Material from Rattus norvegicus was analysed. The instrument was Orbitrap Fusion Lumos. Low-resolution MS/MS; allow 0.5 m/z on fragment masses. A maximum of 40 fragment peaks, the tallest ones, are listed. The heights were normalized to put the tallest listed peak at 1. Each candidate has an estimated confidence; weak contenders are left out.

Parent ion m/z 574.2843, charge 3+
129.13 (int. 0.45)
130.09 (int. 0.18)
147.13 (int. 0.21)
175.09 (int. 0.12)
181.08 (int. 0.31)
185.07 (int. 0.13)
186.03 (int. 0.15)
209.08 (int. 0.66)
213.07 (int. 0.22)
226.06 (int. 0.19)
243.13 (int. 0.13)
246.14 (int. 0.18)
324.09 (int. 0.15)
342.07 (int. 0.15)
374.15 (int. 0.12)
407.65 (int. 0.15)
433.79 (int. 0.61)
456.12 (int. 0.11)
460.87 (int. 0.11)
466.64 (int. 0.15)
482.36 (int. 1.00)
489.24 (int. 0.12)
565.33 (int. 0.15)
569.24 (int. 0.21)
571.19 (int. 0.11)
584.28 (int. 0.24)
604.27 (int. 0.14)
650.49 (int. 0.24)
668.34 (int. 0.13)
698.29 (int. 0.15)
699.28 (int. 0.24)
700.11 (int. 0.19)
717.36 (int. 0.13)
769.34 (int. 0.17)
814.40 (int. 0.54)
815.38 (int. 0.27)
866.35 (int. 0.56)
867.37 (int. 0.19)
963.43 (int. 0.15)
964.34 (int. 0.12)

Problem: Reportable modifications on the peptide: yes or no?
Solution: Yes, the peptide is modified: cyclisation to pyroglutamate on the N-terminus.

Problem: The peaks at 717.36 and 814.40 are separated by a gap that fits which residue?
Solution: Measured gap 97.04 versus residue mass 97.05: a match to proline (P).

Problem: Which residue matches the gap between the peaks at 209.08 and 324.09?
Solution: The peaks are 115.01 apart, matching aspartate (D) with residue mass 115.03.

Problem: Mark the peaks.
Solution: y1 +K = 147.13, y2 +V = 246.14, y3 +K = 374.15, y4 +D = 489.24, y5 +D = 604.27, y6 +L = 717.36, y7 +P = 814.40, y7²⁺ = 407.65, y12³⁺ = 466.64, b2 +[Gln->pyro-Glu]-QP = 209.08, b3 +D = 324.09, y1-H2O = 129.13, y10-H2O²⁺ = 584.28, a2 = 181.08, y12²⁺ or y6-H2O = 699.28, y7 M+1 = 815.38

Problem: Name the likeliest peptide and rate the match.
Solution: [Gln->pyro-Glu]-QPDPDENKPLDDKVK (confidence 0.99)